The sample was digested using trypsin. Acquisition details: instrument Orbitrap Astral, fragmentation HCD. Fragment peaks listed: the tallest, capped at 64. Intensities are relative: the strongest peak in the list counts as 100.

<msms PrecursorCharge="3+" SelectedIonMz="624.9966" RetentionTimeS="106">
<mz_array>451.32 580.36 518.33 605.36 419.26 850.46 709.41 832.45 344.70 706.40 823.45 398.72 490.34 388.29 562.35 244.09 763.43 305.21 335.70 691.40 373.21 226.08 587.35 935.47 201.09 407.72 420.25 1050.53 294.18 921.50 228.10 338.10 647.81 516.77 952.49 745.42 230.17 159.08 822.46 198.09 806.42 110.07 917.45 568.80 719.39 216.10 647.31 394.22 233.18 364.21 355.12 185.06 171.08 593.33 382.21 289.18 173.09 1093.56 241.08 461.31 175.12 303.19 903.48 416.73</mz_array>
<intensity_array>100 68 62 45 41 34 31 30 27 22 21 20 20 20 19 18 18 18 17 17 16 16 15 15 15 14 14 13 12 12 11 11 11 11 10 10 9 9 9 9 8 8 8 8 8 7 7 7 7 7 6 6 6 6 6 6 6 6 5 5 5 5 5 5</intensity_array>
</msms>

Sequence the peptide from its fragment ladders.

A neutral mass of 1871.968 Da follows from the precursor at m/z 624.9966 with charge 3+.

y-ion series, C-terminus onward, starting at 19.018 (water plus a proton):
y1 451.32: +432.30 = K(+304.21)
y2 580.36: +129.04 = E
y3 709.41: +129.05 = E
y4 823.45: +114.04 = N
y5 952.49: +129.04 = E
The last y ion falls 920.49 short of MH+, which corresponds to residues not identified by this step

The b series is read from the N-terminus and starts from a proton (1.007):
b1 419.26: +418.25 = N with the terminal +304.21
b2 518.33: +99.07 = V
b3 605.36: +87.03 = S
b4 706.40: +101.04 = T
b5 763.43: +57.03 = G
b6 850.46: +87.03 = S
b7 921.50: +71.04 = A
b8 1050.53: +129.03 = E

It matches (tmtpro)-NVSTGSAENEEK(tmtpro), which is 1871.972 Da by calculation.

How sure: secure, 99%
Ions assigned: int. TG 159.08, int. AE-CO 173.09, int. GSA-H2O 198.09, int. AE 201.09, int. GSA 216.10, int. EN-H2O 226.08, int. EN 244.09, cleaved tag 305.21, b1 419.26, y1 451.32, a2 490.34, b2 518.33, y2-H2O 562.35, y2 580.36, b3-H2O 587.35, b3 605.36, y3-H2O 691.40, b4 706.40, y3 709.41, b5-H2O 745.42, b5 763.43, y4-NH3 806.42, a6 822.46, y4 823.45, b6-H2O 832.45, b6 850.46, b7-H2O 903.48, b7 921.50, y5-NH3 935.47, y5 952.49, b8 1050.53